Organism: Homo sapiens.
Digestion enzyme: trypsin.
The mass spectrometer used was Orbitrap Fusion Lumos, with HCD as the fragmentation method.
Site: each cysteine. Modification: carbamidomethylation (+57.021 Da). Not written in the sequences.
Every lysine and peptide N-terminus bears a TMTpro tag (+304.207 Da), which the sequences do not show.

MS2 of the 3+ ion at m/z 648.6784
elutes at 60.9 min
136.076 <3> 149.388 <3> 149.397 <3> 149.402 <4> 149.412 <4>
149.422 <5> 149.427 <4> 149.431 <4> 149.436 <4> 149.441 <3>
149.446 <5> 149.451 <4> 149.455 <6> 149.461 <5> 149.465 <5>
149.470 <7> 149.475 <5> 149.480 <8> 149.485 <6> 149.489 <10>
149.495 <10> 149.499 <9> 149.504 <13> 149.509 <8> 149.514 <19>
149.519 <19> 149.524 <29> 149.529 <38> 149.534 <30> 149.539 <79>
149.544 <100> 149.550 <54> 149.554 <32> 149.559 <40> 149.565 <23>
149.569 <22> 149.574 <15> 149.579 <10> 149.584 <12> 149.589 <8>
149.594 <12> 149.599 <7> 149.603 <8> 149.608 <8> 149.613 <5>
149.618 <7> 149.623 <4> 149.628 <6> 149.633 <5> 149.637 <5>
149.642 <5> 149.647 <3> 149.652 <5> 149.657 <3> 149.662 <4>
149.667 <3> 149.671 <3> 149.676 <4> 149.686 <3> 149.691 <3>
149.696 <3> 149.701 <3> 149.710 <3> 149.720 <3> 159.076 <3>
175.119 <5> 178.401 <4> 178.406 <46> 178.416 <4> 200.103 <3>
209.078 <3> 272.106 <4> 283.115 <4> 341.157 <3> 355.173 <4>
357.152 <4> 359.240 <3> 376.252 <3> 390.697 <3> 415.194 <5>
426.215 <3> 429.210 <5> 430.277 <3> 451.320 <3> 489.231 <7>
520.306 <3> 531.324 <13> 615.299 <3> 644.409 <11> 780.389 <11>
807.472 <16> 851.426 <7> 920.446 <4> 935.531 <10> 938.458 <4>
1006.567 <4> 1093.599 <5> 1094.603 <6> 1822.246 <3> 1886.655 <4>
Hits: {"ASGEMASAQYITAALR": 0.90}
Modifications: only the fixed ones | Elemental formula: C77[13C]7H139N21[15N]2O27S | Precursor error: +1.4 ppm | Bonds covered: 12 of 15 | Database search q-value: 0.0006 | From protein: Ubiquitin carboxyl-terminal hydrolase 14 (USP14, P54578) | Residues: 142-157 | Taxon: Homo sapiens
Explained peaks: 136.076 [Imm-Y], 175.119 [y1+], 359.240 [y3+], 376.252 [b1+], 430.277 [y4+], 520.306 [b3+], 531.324 [y5+], 644.409 [y6+], 780.389 [b5+], 807.472 [y7+], 851.426 [b6+], 920.446 [b7-H2O+], 935.531 [y8+], 938.458 [b7+], 1006.567 [y9+], 1093.599 [y10+], 1094.603 [y10+ isotope]